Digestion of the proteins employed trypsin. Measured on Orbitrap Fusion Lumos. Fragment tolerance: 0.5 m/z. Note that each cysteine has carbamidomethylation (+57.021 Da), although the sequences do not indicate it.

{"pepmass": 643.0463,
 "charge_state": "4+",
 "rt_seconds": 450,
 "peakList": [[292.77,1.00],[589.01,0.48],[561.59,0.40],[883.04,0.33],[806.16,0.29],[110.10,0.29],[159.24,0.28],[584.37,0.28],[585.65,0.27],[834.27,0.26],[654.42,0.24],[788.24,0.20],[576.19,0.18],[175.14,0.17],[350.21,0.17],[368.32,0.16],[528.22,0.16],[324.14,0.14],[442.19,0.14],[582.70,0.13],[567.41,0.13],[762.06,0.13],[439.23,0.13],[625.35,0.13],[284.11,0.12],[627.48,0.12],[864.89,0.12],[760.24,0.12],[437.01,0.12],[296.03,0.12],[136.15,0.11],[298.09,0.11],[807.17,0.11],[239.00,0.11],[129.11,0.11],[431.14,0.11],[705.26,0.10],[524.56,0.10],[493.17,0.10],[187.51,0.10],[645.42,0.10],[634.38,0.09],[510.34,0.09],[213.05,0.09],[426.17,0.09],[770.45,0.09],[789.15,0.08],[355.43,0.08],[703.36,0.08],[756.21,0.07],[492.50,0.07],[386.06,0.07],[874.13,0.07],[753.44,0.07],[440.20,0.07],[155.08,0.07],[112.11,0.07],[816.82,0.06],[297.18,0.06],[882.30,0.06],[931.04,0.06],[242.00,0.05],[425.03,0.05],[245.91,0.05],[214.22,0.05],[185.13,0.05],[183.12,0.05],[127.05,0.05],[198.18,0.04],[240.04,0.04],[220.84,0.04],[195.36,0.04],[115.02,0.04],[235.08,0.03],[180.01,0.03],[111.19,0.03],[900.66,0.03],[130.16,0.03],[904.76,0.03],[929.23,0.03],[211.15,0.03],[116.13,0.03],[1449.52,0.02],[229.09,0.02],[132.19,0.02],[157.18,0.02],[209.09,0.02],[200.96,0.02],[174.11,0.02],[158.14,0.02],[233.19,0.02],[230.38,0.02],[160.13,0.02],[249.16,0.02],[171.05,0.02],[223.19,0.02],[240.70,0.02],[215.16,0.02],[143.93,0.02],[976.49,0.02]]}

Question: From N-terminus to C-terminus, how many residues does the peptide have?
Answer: 22 residues in total.

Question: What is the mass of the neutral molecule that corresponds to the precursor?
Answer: M = (m/z − 1.00728) × 4 = 2568.156 Da.

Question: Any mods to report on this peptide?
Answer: No, there is none to report.

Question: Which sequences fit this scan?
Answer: {"ETHCYDPGSNTWHTLADGPVRR": 0.99}

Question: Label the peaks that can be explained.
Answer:
y5²⁺	292.77
y16³⁺	589.01
y10²⁺	561.59
b6	806.16
imm(H)	110.10
imm(W)	159.24
y5	584.37
y15²⁺	834.27
y11²⁺	654.42
b6-H2O	788.24
y1	175.14
b3-H2O or y6²⁺	350.21
b3	368.32
b4	528.22
y8²⁺	442.19
y5-NH3	567.41
y13²⁺	762.06
imm(Y)	136.15
b6 13C	807.17
y12²⁺	705.26
b9²⁺	524.56
y11-H2O²⁺	645.42
y4-NH3 or b4-H2O	510.34
b2-H2O	213.05
y7	770.45
b6-H2O 13C	789.15
y17-H2O²⁺	931.04
b15²⁺	900.66

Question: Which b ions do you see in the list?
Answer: b3, b4, b6, b9 and b15.